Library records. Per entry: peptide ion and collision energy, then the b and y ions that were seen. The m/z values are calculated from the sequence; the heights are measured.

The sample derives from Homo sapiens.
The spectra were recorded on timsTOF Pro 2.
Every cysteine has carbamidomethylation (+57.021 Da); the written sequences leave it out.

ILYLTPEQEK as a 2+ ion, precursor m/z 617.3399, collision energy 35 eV
503.32: 69 [b4]
630.31: 84 [y5]
731.36: 49 [y6]
844.44: 100 [y7]
1007.50: 71 [y8]

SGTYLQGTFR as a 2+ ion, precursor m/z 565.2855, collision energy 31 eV
322.19: 27 [y2]
409.17: 63 [b4]
480.26: 46 [y4]
522.26: 35 [b5]
608.32: 100 [y5]
707.34: 53 [b7]
721.40: 86 [y6]
884.46: 72 [y7]
985.51: 37 [y8]

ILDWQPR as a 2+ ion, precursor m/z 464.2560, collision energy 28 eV
272.17: 34 [y2]
342.20: 24 [b3]
400.23: 31 [y3]
586.31: 30 [y4]
701.34: 100 [y5]
814.42: 36 [y6]

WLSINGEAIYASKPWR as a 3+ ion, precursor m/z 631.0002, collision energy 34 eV
361.20: 58 [y2]
458.25: 42 [y3]
586.35: 70 [y4]
610.82: 88 [y10 2+]
614.33: 45 [b5]
673.38: 62 [y5]
696.36: 53 [y12 2+]
744.42: 58 [y6]
752.90: 42 [y13 2+]
796.41: 45 [y14 2+]
871.43: 68 [b8]
907.48: 88 [y7]
1020.56: 47 [y8]
1091.60: 100 [y9]
1220.64: 24 [y10]

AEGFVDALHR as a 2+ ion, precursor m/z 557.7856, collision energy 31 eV
258.11: 46 [b3]
312.18: 54 [y2]
425.26: 13 [y3]
496.30: 100 [y4]
504.25: 50 [b5]
611.33: 70 [y5]
710.39: 49 [y6]
857.46: 36 [y7]
914.48: 42 [y8]
940.45: 44 [b9]

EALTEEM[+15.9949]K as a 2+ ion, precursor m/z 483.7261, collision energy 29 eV
201.09: 25 [b2]
423.19: 31 [y3]
552.23: 21 [y4]
653.28: 30 [y5]
673.30: 23 [b6]
766.37: 100 [y6]

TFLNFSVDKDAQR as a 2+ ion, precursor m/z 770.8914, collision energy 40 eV
617.34: 100 [y5]
732.36: 47 [y6]
918.46: 76 [y8]
1065.53: 54 [y9]
1179.58: 68 [y10]
1292.66: 31 [y11]

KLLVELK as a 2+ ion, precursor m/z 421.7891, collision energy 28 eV
242.19: 85 [b2]
355.27: 75 [b3]
389.24: 53 [y3]
583.38: 82 [b5]
601.39: 100 [y5]
714.48: 69 [y6]

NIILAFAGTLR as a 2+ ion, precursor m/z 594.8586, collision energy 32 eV
228.13: 72 [b2]
341.22: 65 [b3]
454.30: 55 [b4]
517.31: 36 [y5]
664.38: 35 [y6]
735.41: 47 [y7]
848.50: 61 [y8]
961.58: 100 [y9]

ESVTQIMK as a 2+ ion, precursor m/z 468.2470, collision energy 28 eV
278.15: 100 [y2]
391.24: 55 [y3]
519.30: 44 [y4]
620.34: 32 [y5]
719.41: 33 [y6]
806.44: 61 [y7]

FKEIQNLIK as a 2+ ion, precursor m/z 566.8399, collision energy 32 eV
276.17: 71 [b2]
373.28: 42 [y3]
487.32: 100 [y4]
518.30: 50 [b4]
615.38: 37 [y5]
728.47: 54 [y6]
857.51: 67 [y7]
873.48: 39 [b7]
985.60: 73 [y8]
986.57: 27 [b8]